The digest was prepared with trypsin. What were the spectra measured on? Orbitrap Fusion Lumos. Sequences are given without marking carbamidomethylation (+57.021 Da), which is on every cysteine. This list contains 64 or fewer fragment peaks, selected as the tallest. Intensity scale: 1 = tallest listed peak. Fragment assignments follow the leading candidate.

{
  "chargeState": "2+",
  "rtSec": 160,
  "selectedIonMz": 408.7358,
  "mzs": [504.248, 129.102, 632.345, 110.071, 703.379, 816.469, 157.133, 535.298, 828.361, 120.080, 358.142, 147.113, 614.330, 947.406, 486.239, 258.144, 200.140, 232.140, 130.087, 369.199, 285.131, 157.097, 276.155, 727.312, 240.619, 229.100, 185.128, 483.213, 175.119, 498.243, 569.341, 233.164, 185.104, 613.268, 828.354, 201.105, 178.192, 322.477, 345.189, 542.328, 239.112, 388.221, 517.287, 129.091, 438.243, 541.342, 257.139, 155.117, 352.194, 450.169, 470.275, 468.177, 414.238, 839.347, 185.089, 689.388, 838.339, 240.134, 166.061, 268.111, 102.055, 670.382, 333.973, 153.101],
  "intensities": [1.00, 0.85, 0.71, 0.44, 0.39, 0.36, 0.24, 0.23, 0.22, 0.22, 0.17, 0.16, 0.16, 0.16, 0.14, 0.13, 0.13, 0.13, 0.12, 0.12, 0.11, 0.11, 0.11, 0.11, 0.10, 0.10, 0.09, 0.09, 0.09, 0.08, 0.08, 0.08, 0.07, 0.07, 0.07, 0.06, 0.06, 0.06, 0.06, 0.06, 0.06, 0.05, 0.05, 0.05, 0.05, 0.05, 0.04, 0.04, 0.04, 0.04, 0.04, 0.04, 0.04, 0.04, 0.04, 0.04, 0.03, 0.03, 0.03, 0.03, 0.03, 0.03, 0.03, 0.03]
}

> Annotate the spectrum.
147.11 y1 +K | 276.16 y2 +E | 504.25 y4 +PM | 632.35 y5 +K | 703.38 y6 +A | 352.19 y6²⁺ | 185.13 b2 +LA | 129.10 y1-H2O | 130.09 y1-NH3 | 258.14 y2-H2O | 486.24 y4-H2O | 614.33 y5-H2O | 157.13 a2 | 816.47 prec | 358.14 int(PME) | 102.06 imm(E)

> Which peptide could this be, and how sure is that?
LAKPMEK - fairly confident